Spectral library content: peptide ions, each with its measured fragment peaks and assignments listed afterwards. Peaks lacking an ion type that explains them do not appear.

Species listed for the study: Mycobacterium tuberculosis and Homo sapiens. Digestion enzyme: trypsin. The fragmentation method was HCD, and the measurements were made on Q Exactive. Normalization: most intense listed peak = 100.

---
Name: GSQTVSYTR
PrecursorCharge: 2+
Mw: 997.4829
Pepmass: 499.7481
peak_list:
- [101.0710, 52.34, "imm Q"]
- [117.0657, 10.30, "a2"]
- [127.0498, 16.81, "b2-H2O"]
- [136.0753, 22.90, "imm Y"]
- [145.0606, 11.25, "b2"]
- [158.0914, 9.62, "y1-NH3"]
- [173.1281, 7.88, "int TV-CO"]
- [175.1184, 38.92, "y1"]
- [183.1122, 2.82, "int TV-H2O"]
- [201.1228, 5.02, "int TV"]
- [223.1069, 15.10, "int SY-CO"]
- [251.1016, 5.79, "int SY"]
- [255.1084, 7.50, "b3-H2O"]
- [259.1392, 14.58, "y2-NH3"]
- [273.1173, 2.82, "b3"]
- [276.1654, 10.03, "y2"]
- [356.1552, 10.48, "b4-H2O"]
- [374.1659, 4.42, "b4"]
- [418.7157, 15.73, "y7-H2O²⁺"]
- [422.2011, 6.20, "y3-NH3"]
- [439.2287, 17.79, "y3"]
- [509.2364, 5.80, "y4-NH3"]
- [526.2595, 100.00, "y4"]
- [625.3284, 48.05, "y5"]
- [709.3534, 4.63, "y6-NH3"]
- [726.3760, 55.66, "y6"]
- [837.4078, 12.19, "y7-NH3"]
- [854.4308, 9.20, "y7"]
ID confidence: secure

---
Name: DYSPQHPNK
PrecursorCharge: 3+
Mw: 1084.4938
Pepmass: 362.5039
peak_list:
- [101.0710, 8.87, "imm Q"]
- [110.0712, 54.30, "imm H"]
- [129.1020, 48.63, "y1-H2O"]
- [130.0860, 20.67, "y1-NH3"]
- [136.0753, 86.77, "imm Y"]
- [147.1126, 16.76, "y1"]
- [157.0964, 15.14, "int SP-CO"]
- [167.0809, 7.68, "int SP-H2O"]
- [185.0912, 3.97, "int SP"]
- [212.1024, 17.97, "int PN"]
- [226.1191, 15.15, "int PQ"]
- [235.1172, 10.57, "int HP"]
- [243.1447, 7.65, "y2-H2O"]
- [251.1019, 100.00, "a2"]
- [261.0865, 10.13, "b2-H2O"]
- [261.1550, 11.57, "y2"]
- [341.1822, 3.81, "y3-NH3"]
- [358.2080, 43.65, "y3"]
- [360.6919, 18.42, "y6²⁺"]
- [404.2081, 7.34, "y7²⁺"]
- [477.2549, 13.85, "y4-H2O"]
- [495.2657, 7.96, "y4"]
- [606.2961, 9.42, "y5-NH3"]
ID confidence: secure

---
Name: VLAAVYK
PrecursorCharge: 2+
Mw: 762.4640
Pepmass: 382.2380
peak_list:
- [129.1020, 34.00, "y1-H2O"]
- [130.0861, 16.69, "y1-NH3"]
- [136.0754, 35.74, "imm Y"]
- [147.1123, 39.45, "y1"]
- [185.1645, 100.00, "a2"]
- [213.1590, 22.39, "b2"]
- [242.1493, 43.29, "int AAV"]
- [256.1646, 24.50, "int LAA"]
- [292.1653, 12.43, "y2-H2O"]
- [310.1752, 98.37, "y2"]
- [409.2431, 20.44, "y3"]
- [480.2798, 18.29, "y4"]
- [551.3175, 66.23, "y5"]
- [664.4025, 27.70, "y6"]
ID confidence: secure